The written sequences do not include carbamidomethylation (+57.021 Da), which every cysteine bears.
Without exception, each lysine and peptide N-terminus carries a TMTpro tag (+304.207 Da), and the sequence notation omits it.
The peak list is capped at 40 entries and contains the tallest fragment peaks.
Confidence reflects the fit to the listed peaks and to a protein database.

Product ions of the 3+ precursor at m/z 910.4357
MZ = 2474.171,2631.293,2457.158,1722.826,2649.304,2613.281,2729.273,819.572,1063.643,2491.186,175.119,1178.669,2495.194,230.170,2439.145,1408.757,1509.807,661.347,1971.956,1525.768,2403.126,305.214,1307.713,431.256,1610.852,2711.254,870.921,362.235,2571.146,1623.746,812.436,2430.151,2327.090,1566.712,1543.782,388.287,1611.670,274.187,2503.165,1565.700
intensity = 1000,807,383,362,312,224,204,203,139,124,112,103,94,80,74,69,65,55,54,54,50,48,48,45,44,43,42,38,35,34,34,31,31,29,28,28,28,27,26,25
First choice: ESSES[Phospho]TNTTIEDEDTKVR 30%; ES[Phospho]SESTNTTIEDEDTKVR 25%; ESS[Phospho]ESTNTTIEDEDTKVR 25%; ESSEST[Phospho]NTTIEDEDTKVR 5%
Positional isomers that this scan does not fully resolve.
Taxon: Rattus norvegicus | Precursor neutral mass: 2728.285 Da
Peak annotations under the best match: 175.119 (y1); 1408.757 (y9); 1509.807 (y10); 305.214 (intact tag); 1610.852 (y11); 274.187 (y2)

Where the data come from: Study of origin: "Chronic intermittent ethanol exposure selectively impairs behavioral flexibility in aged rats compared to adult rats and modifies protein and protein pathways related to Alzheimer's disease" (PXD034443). The sample was sourced from Rattus norvegicus. Digestion protease: trypsin. Acquisition instrument: Q Exactive HF.